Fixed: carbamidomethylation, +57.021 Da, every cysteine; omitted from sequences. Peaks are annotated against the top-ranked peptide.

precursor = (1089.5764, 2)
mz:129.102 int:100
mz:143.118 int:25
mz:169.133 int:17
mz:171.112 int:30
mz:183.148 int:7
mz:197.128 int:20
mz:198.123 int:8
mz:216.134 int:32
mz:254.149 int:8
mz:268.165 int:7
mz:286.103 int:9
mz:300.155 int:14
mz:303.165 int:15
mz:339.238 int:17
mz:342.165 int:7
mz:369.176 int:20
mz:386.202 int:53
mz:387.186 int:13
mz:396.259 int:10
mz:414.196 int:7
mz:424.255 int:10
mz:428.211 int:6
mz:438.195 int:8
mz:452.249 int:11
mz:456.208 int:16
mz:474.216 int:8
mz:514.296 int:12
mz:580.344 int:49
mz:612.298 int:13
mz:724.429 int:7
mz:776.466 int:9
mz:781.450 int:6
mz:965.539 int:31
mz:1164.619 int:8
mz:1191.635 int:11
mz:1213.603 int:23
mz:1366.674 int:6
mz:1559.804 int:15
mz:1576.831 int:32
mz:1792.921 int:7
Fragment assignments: a2 = 143.118; int(PV-CO) = 169.133; b2 = 171.112; int(PV) = 197.128; int(SK-H2O) = 198.123; int(SK) = 216.134; int(PVG) = 254.149; int(GPL) = 268.165; b3 = 300.155; int(SSK) = 303.165; int(KPL) = 339.238; b4-H2O = 369.176; y4 = 386.202; b4 = 387.186; int(GPLK) = 396.259; int(PSGPL) = 452.249; b5-H2O = 456.208; b5 = 474.216; y5 = 514.296; int(PSGPLK) = 580.344; int(PLSN[+0.9840]AQ) = 612.298; y7 = 724.429; y8 = 781.450; y10 = 965.539; y12 = 1164.619; b12 = 1213.603; y14 = 1366.674; y16-NH3 = 1559.804; y16 = 1576.831; b18 = 1792.921
ID: AVESSKPLSN[+0.9840]AQPSGPLKPVGN (prob. 85%) / AVESSKPLSNAQ[+0.9840]PSGPLKPVGN (prob. 15%)
The fragments leave the site open.
Modified residues: deamidation on N10
Formula: C94H156N26O33
Calculated mass: 2177.1328 Da
Precursor mass error: +2.5 ppm
Bond coverage: 12 of 21
Protein: Myosin light chain kinase, smooth muscle (MYLK, Q15746)
Residues: 1007-1028
Protein's organism: Homo sapiens
Order not shown by the fragments: A1-V2, P7-L8, S9-N10, A11-Q12, P13-S14, P16-L17, P19-N22

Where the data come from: The sample was prepared from Homo sapiens. Sample details: clinical group: histologically normal; time: adult; material: rectum; extract: basic reversed-phase peptide fractionation; method: basic reversed-phase fractionation, LTQ Orbitrap Elite; fraction: 03. Spectra were acquired by HCD fragmentation.